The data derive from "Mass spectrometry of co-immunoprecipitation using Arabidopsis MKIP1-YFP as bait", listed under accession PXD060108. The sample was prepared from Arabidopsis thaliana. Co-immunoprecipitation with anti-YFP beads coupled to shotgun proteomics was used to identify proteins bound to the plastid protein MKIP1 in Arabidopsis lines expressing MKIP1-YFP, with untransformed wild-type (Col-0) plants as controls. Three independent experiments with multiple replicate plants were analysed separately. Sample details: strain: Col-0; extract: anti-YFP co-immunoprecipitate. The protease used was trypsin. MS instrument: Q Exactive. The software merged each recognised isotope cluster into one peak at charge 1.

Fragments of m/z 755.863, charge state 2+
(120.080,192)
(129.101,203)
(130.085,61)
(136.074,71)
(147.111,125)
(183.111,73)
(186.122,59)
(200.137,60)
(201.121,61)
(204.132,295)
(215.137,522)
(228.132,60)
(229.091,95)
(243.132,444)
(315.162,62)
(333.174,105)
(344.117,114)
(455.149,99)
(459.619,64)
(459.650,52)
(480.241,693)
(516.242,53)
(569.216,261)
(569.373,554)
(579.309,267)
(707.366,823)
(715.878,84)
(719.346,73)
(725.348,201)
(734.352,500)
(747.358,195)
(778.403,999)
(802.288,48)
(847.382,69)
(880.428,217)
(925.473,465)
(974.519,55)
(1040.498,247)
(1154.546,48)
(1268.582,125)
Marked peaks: 147.111 = y(1), 204.132 = y(2), 333.174 = y(3), 480.241 = y(4), 579.309 = y(5), 707.366 = y(7), 778.403 = y(8), 925.473 = y(9), 1040.498 = y(10), 1154.546 = y(11), 1268.582 = y(12), 243.132 = b(2), 129.101 = y(1)-H2O, 130.085 = y(1)-NH3, 186.122 = y(2)-H2O, 315.162 = y(3)-H2O, 569.216 = b(5)-NH3, 215.137 = a(2), 228.132 = int GAV, 229.091 = int NN, 344.117 = int NND, 120.080 = imm(F)
Proposed peptides: {"LENNDFAGAVFEGK": 0.99}
Mods: none | Elemental formula: C67H99N17O23 | Theoretical neutral mass: 1509.7100 Da | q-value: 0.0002 | Neutral mass: 1509.711 Da